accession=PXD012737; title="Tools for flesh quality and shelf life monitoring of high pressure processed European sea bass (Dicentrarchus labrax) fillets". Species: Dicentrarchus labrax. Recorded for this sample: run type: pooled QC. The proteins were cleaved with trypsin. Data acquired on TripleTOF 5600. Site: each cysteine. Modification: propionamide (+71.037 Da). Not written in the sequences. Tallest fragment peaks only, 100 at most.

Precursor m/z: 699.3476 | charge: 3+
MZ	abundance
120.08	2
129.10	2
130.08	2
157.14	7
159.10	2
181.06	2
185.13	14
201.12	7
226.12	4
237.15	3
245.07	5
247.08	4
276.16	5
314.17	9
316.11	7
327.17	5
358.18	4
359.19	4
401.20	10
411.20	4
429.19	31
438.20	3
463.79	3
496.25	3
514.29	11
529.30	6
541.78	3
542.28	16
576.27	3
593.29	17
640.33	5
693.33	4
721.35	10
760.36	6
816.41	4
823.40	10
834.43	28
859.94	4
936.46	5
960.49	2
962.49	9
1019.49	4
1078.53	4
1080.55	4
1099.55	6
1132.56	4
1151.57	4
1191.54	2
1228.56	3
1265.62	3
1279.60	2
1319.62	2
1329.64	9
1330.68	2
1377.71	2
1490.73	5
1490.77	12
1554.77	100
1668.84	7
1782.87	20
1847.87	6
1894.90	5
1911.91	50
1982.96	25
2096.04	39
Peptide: IAEDIPQTEHQLQGLM(ox)EK (very high)
PTMs: oxidation on M16 | Precursor error: -2.2 ppm | Share of listed intensity explained: 65% | Cleavages seen: 12 of 17 | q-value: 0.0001 | From protein: Titin (A0A8P4FY84) | Protein positions: 6765-6782 | Protein's organism: Dicentrarchus labrax | Neutral mass: 2095.021 Da
What each peak is: y2 276.16, y5 593.29, y6 721.35, y7 834.43, y8 962.49, y9 1099.55, y11 1329.64, y13 1554.77, y15 1782.87, y16 1911.91, y17 1982.96, b2 185.13, b3 314.17, b4 429.19, b5 542.28, y3-CH4SO 359.19, y5-NH3 576.27, y9-NH3^2+ 541.78, y16-NH3 1894.90, a4 401.20, a5 514.29, int(AED) 316.11